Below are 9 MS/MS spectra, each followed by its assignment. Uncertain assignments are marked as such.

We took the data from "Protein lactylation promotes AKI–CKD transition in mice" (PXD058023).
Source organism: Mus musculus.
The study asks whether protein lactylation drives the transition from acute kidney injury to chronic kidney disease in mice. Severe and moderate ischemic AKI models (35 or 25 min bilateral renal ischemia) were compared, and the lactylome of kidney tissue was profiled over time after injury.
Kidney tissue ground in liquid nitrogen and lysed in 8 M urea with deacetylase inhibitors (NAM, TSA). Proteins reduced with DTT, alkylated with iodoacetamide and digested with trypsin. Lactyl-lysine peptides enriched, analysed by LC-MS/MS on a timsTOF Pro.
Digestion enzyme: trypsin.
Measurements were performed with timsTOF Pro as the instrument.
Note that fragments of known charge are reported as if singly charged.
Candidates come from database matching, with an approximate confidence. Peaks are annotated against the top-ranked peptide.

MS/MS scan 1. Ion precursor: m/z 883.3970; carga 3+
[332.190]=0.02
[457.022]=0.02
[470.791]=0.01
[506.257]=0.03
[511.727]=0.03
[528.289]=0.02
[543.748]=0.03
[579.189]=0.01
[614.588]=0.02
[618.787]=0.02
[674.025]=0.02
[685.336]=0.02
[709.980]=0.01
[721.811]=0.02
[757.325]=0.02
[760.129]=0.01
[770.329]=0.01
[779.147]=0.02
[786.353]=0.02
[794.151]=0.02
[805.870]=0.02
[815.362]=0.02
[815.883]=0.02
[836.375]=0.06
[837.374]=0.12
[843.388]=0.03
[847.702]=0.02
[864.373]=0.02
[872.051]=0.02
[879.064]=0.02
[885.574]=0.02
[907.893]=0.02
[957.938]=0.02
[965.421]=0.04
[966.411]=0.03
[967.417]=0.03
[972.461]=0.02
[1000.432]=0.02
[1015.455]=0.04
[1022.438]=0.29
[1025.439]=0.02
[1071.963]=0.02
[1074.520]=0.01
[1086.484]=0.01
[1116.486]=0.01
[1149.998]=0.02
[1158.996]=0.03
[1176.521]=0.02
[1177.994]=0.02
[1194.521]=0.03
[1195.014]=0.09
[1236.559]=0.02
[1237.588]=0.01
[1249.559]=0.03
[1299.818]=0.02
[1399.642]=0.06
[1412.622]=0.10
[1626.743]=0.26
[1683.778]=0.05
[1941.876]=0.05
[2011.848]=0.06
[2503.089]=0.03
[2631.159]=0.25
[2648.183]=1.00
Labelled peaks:
332.190 → y3+
506.257 → y5+
511.727 → y10++
543.748 → b10++
618.787 → y11++
685.336 → b6+
836.375 → y8+
965.421 → y9+
1022.438 → y10+
1071.963 → b18++
1086.484 → b10+
1149.998 → b20-H2O++
1158.996 → b20++
1194.521 → b21++
1195.014 → b21++ M+1
1236.559 → y11+
1249.559 → b11+
1399.642 → y12+
1412.622 → b12+
1626.743 → b13+
1683.778 → b14+
1941.876 → b16+
2011.848 → b17-NH3+
2648.183 → prec+
First choice: AIAHYEQSADYYK[hydroxyisobutyryl]GEESNSSANK
Estimated confidence: highly likely
Modifications: hydroxyisobutyrylation on K13; Bonds covered: 11 of 22; Neutral mass: 2647.169 Da

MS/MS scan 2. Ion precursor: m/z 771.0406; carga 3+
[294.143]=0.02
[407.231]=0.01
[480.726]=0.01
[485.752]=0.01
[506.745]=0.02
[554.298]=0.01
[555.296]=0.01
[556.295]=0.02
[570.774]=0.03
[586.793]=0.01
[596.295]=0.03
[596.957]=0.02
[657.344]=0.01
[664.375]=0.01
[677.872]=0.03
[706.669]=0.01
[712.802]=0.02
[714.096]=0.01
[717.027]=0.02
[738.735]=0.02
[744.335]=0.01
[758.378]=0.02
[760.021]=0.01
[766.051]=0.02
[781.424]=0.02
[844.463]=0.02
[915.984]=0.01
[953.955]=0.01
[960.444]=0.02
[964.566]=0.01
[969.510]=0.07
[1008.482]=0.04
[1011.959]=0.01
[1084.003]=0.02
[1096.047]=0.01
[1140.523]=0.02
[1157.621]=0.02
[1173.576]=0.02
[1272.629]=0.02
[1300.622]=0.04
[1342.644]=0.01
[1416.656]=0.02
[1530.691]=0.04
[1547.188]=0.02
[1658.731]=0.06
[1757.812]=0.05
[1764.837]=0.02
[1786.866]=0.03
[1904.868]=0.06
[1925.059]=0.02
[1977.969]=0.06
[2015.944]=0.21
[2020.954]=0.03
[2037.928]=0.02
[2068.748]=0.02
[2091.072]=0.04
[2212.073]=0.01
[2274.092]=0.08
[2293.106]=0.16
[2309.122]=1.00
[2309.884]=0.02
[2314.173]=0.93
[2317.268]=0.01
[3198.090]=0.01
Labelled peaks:
294.143 → y2+
407.231 → y3+
554.298 → y4+
570.774 → y9++
781.424 → y6+
969.510 → b7+
1140.523 → y9+
1272.629 → a10+
1300.622 → b10+
1530.691 → b12+
1658.731 → b13+
1757.812 → b14+
1904.868 → b15+
First choice: FVHEK[hydroxyisobutyryl]EIMAEDDQVFLM[Oxidation]K
Estimated confidence: less likely
Neutral mass: 2310.100 Da

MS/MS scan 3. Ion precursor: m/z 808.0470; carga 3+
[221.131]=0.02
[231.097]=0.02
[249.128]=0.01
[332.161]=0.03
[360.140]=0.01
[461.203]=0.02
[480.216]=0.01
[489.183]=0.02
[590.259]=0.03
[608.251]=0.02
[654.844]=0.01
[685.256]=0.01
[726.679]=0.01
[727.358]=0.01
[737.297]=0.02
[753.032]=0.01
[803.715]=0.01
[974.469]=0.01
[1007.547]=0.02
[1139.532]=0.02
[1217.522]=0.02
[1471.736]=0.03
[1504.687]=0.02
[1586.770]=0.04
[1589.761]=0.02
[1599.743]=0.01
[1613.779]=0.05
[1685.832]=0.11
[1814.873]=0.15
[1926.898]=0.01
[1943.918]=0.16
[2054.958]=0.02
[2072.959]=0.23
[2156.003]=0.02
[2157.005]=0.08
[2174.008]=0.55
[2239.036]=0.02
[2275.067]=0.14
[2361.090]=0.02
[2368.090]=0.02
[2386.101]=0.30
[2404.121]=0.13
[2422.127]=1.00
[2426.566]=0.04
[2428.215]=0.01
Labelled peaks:
221.131 → a2+
231.097 → internal TE
332.161 → b3-H2O+
360.140 → internal TEE
461.203 → b4-H2O+
489.183 → internal TEEE
608.251 → b5+
654.844 → y10++
737.297 → b6+
1007.547 → y7+
1471.736 → y11+
1586.770 → y12+
1685.832 → y13+
1814.873 → y14+
1926.898 → y15-NH3+
1943.918 → y15+
2054.958 → y16-H2O+
2072.959 → y16+
2156.003 → y17-H2O+
2174.008 → y17+
2275.067 → y18+
2422.127 → prec+
First choice: FTTEEEVDYTAEK[hydroxyisobutyryl]C[Carbamidomethyl]IHHVK
Estimated confidence: more likely than not
Neutral mass: 2421.119 Da

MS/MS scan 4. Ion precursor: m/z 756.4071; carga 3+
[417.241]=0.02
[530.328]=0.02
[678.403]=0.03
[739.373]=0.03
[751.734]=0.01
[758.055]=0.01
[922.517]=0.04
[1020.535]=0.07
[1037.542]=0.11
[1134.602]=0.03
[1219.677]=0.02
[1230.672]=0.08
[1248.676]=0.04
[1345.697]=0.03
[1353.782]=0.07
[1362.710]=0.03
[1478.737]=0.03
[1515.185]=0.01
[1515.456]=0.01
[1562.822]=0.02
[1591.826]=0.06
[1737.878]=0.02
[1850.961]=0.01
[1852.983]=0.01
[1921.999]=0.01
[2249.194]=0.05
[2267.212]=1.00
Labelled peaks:
417.241 → y4+
530.328 → y5+
739.373 → b12++
922.517 → b7+
1020.535 → y9+
1037.542 → b8+
1134.602 → b9+
1230.672 → y11+
1345.697 → y12+
1362.710 → b11+
1737.878 → b14+
1850.961 → b15+
1921.999 → b16+
2267.212 → prec+
First choice: MNIK[hydroxyisobutyryl]HLVDPIDDIFLAAQK
Estimated confidence: more likely than not
Neutral mass: 2266.199 Da

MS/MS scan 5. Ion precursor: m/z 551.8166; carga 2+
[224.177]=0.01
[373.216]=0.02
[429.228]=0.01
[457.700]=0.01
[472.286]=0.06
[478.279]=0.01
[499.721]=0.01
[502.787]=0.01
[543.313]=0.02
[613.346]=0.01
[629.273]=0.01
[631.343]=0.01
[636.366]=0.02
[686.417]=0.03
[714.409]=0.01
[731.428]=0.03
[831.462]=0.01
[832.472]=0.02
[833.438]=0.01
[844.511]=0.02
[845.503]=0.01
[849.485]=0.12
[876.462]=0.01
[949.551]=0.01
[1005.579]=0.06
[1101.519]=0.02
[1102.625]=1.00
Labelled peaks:
373.216 → y3+
472.286 → y4+
543.313 → prec-NH3++
613.346 → b5-H2O+
631.343 → b5+
686.417 → y5+
831.462 → b7+
832.472 → y6-NH3+
849.485 → y6+
1005.579 → y8+
1102.625 → prec+
First choice: PGVYK[hydroxyisobutyryl]VTPR
Estimated confidence: highly likely
Modifications: hydroxyisobutyrylation on K5; Bonds covered: 6 of 8; Protein: BOS complex subunit NOMO1 (Nomo1, Q6GQT9); Residues: 623-631; Neutral mass: 1101.619 Da

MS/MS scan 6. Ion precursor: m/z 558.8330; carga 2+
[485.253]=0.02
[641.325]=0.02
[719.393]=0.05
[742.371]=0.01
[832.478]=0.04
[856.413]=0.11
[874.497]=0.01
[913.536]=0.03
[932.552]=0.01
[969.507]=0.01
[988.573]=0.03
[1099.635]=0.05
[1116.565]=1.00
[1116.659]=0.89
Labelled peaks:
719.393 → y6+
832.478 → y7+
913.536 → b8+
988.573 → y9+
1116.659 → prec+
First choice: KGVITVK[Lactyl]DGK
Estimated confidence: less likely
Neutral mass: 1115.651 Da

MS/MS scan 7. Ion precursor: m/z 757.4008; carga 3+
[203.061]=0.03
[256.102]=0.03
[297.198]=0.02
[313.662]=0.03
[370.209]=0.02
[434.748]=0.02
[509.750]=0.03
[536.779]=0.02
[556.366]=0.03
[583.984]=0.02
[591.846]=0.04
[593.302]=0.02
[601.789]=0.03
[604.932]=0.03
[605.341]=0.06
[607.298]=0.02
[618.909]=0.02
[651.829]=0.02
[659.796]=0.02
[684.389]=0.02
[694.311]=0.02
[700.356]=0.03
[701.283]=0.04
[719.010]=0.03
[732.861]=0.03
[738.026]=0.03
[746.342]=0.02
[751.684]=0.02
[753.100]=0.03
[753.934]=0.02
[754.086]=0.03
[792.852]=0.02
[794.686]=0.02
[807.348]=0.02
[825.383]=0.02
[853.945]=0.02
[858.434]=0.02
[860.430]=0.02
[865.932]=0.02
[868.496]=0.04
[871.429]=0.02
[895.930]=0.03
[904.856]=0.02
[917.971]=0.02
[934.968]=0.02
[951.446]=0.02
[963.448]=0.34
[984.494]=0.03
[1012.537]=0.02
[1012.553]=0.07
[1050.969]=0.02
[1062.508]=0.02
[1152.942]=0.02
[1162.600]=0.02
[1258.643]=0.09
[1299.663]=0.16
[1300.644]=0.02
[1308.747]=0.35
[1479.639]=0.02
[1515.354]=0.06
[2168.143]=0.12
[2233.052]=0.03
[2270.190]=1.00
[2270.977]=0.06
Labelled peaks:
684.389 → b5+
694.311 → y5+
917.971 → y17-NH3++
963.448 → y8+
1012.553 → b9+
1062.508 → y9+
1258.643 → y11+
2270.190 → prec+
First choice: K[hydroxyisobutyryl]FGKHGGTIPVVPTAEFQDR
Estimated confidence: about even
Neutral mass: 2269.181 Da

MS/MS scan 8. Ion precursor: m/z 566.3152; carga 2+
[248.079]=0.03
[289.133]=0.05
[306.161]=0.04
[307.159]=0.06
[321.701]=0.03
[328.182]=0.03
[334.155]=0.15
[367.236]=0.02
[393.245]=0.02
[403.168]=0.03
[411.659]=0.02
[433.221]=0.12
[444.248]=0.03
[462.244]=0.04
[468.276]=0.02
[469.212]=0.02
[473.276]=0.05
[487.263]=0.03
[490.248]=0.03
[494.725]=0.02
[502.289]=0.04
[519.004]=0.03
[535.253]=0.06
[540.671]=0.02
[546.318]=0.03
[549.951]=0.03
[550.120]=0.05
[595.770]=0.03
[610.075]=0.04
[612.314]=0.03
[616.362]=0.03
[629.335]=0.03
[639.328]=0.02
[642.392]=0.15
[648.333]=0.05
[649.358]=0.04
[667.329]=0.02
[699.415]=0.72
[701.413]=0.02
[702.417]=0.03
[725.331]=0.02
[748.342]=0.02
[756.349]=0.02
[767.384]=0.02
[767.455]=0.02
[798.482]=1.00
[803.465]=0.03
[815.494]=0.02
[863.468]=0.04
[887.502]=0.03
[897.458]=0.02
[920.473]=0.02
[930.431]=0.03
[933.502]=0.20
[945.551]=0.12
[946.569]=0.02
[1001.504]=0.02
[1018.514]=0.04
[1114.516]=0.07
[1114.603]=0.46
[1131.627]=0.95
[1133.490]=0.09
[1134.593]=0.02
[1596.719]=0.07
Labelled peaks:
306.161 → a2+
321.701 → y5++
334.155 → b2+
433.221 → b3+
473.276 → y8++
490.248 → b4+
642.392 → y5+
699.415 → y6+
798.482 → y7+
945.551 → y8+
1131.627 → prec+
First choice: WFVGPGVK[hydroxyisobutyryl]R
Estimated confidence: highly likely
Modifications: hydroxyisobutyrylation on K8; Bonds covered: 4 of 8; Neutral mass: 1130.616 Da

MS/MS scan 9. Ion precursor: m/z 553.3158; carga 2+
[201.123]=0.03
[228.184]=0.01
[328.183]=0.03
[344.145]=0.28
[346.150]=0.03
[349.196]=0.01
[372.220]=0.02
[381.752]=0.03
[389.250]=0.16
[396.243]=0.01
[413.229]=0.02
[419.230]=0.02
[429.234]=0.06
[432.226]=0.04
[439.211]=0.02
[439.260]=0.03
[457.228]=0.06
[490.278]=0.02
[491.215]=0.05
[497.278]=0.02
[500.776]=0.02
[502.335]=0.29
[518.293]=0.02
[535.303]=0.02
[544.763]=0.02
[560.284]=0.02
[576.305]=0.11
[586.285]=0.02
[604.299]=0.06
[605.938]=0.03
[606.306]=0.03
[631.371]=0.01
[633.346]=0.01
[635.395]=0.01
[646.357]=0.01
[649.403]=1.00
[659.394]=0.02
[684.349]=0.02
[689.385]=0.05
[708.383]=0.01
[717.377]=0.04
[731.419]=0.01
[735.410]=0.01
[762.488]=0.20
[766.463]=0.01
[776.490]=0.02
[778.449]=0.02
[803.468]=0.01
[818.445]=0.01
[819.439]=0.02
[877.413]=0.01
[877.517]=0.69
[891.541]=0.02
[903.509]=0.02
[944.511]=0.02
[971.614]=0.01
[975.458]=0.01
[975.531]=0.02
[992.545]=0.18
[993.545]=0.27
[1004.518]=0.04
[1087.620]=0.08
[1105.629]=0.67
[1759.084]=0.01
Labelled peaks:
201.123 → a2+
344.145 → b3+
372.220 → y2-NH3+
381.752 → y5++
389.250 → y2+
429.234 → a4+
439.260 → y6++
457.228 → b4+
491.215 → internal DDLF
502.335 → y3+
576.305 → a5+
586.285 → b5-H2O+
604.299 → b5+
649.403 → y4+
689.385 → a6+
717.377 → b6+
762.488 → y5+
877.517 → y6+
992.545 → y7+
1105.629 → prec+
First choice: LDDLFLK[hydroxyisobutyryl]R
Estimated confidence: highly likely
Modifications: hydroxyisobutyrylation on K7; Bonds covered: 6 of 7; Protein: Leucine-rich PPR motif-containing protein, mitochondrial (Lrpprc, Q6PB66); Residues: 1349-1356; Neutral mass: 1104.617 Da